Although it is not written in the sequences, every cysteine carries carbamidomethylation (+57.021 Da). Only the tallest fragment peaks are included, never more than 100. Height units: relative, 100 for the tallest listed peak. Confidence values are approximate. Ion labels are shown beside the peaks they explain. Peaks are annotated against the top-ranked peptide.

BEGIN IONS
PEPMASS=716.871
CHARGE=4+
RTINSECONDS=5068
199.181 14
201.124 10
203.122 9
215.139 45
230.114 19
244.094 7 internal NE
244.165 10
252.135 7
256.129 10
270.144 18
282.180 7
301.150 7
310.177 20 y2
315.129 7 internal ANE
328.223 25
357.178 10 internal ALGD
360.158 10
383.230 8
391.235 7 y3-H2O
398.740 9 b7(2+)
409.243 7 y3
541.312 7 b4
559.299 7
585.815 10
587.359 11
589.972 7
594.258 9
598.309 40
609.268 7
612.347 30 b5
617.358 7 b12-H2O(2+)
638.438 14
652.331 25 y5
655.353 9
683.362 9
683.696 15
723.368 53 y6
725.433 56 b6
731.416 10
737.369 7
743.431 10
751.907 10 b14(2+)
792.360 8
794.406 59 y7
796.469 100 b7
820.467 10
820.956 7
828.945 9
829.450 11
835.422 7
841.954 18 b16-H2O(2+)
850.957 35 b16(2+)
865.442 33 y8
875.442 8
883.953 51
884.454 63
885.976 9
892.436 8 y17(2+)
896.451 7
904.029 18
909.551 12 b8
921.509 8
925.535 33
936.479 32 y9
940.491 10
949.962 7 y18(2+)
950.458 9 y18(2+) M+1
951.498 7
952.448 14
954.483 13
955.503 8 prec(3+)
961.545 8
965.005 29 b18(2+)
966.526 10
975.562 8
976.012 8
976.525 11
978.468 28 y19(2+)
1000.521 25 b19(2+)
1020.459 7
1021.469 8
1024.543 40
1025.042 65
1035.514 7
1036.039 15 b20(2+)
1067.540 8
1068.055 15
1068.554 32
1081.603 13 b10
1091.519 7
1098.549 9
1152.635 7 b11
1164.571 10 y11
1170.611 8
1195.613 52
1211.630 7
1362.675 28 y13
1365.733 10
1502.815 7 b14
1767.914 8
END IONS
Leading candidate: (carb)-DLRLAIALGDAVNHPTPMAAAANEVYK (0.99)
Mods: carbamylation on the N-terminus | Molecular formula: C125H202N36O39S | Matched intensity: 43% | Backbone bonds with an ion: 17 of 26 | Protein: Cytokine-like nuclear factor N-PAC (GLYR1, Q49A26) | Protein's organism: Homo sapiens | Order not shown by the fragments: D1-L4, V12-H14, P15-T16, P17-M18, N23-E24, Y26-K27

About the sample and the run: The sample was taken from Homo sapiens. Peptides were produced with trypsin as the protease. Fragmentation used: HCD.